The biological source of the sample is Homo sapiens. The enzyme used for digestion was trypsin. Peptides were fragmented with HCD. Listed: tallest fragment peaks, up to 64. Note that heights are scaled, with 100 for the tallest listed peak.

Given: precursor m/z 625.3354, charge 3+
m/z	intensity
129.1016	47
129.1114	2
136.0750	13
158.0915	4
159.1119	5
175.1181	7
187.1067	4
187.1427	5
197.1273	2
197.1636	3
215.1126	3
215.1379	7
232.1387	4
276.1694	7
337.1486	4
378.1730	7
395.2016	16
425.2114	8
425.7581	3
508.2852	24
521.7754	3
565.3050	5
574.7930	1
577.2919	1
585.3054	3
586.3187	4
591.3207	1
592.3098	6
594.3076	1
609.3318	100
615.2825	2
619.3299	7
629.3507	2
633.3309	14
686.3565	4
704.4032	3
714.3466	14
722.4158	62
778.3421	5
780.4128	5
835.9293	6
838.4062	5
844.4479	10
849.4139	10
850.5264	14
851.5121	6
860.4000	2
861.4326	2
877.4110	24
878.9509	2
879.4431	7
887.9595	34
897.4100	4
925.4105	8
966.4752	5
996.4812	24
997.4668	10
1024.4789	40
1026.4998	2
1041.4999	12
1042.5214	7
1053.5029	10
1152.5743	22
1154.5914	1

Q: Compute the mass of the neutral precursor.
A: By the relation M = (m/z − 1.00728) × 3, M is 1872.984 Da.

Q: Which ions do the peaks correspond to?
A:
- 175.1181: y1 +R
- 232.1387: y2 +G
- 395.2016: y3 +Y
- 508.2852: y4 +L
- 609.3318: y5 +T
- 722.4158: y6 +I
- 425.7581: y7^2 +K
- 780.4128: y12^2
- 844.4479: y13^2 +Q
- 887.9595: y14^2 +S
- 187.1067: b2 +VS
- 585.3054: b5 +QNR
- 714.3466: b6 +E
- 877.4110: b7 +Y
- 1024.4789: b8 +F
- 1152.5743: b9 +K
- 633.3309: b10^2 +I
- 158.0915: y1-NH3
- 215.1126: y2-NH3
- 378.1730: y3-NH3
- 591.3207: y5-H2O
- 592.3098: y5-NH3
- 704.4032: y6-H2O
- 835.9293: y13-NH3^2
- 878.9509: y14-H2O^2
- 879.4431: y14-NH3^2
- 159.1119: a2
- 686.3565: a6
- 849.4139: a7
- 996.4812: a8
- 619.3299: precursor-H2O^3
- 187.1427: int. IT-CO
- 197.1273: int. IT-H2O
- 215.1379: int. IT
- 276.1694: int. FK
- 129.1114: R immonium
- 136.0750: Y immonium

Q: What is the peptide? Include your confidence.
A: VSQNREYFKITLYGR
Chance of being right: 0.99

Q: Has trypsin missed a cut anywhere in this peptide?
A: 2, located after R5 and K9.

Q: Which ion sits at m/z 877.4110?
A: Ion: b7. m/z: 877.4110. Corresponds to the first 7 residues (VSQNREY), charge 1+.

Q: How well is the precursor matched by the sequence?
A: The mass error is -0.1 ppm, as the calculated m/z is 625.3355.

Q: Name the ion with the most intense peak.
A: m/z 609.3318 is identified as y5, representing the last 5 residues (TLYGR), charge 1+.